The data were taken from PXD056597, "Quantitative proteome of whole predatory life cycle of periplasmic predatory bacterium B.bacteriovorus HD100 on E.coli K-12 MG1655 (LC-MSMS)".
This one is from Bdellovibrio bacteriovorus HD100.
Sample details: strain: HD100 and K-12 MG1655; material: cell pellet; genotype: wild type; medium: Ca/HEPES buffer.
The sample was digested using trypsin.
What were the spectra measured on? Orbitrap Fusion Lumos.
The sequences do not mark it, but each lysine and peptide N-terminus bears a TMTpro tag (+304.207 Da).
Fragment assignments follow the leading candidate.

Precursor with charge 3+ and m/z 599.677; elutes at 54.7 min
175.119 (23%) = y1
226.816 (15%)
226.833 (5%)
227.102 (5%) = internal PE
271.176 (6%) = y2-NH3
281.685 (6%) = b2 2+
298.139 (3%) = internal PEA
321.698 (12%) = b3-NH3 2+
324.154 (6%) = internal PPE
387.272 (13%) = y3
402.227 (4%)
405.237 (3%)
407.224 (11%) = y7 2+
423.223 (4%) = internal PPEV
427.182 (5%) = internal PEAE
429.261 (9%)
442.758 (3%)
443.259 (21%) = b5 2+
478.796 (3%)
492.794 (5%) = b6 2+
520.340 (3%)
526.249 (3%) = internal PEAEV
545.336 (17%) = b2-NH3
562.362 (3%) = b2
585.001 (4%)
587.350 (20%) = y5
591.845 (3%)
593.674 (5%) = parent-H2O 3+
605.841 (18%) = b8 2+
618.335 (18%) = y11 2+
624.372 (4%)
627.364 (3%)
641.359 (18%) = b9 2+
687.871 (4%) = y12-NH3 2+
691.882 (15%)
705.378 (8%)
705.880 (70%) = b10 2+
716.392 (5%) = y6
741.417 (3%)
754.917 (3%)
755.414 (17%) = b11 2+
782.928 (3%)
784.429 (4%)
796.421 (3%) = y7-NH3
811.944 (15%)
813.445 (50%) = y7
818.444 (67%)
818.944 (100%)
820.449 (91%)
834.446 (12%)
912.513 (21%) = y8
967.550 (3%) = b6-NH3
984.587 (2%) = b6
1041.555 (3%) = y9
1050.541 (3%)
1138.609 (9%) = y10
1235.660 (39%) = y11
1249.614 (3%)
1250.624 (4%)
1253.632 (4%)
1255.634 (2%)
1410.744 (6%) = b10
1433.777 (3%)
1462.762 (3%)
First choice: TRPPEVPEAEVLR
Probability: 99%
Mods: only the fixed ones | Monoisotopic mass: 1796.0117 Da | Explained intensity: 53% | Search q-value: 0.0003 | Neutral mass: 1796.009 Da | Order not shown by the fragments: T1-R2